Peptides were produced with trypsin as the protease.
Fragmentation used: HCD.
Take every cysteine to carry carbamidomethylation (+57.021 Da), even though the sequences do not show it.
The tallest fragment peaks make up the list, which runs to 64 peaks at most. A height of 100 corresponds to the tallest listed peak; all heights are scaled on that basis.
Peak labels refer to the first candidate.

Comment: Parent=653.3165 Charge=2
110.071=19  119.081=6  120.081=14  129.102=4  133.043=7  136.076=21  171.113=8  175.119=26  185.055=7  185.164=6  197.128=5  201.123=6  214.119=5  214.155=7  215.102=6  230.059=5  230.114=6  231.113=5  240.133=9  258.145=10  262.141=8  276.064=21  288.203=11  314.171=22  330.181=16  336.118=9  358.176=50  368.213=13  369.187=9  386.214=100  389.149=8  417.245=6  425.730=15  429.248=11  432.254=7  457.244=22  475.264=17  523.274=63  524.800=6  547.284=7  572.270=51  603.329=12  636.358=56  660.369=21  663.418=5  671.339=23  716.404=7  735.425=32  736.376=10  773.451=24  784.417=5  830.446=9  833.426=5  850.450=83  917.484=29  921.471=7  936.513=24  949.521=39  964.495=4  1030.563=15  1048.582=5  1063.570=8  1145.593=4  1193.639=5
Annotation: 917.484 y7, 175.119 y1, 276.064 b2, 1030.563 y8, 603.329 y4, 288.203 y2, 830.446 y6, 389.149 b3, 133.043 a1, 716.404 y5, 417.245 y3, 1145.593 y9
ID: CDLSNLWEIR
Posterior probability: 90%
Lower-ranked matches: none in contention
Mass error: +0.1 ppm; Intensity explained: 14%; Cleavages seen: 9 of 9; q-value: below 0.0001; Observed mass: 1304.618 Da; Order not shown by the fragments: none
Probable second peptide in the scan: LGSLYIIDSIGR (2+, m/z 653.87): 171.113 b2, 258.145 b3, 432.254 y4, 547.284 y5, 660.369 y6, 773.451 y7, 936.513 y8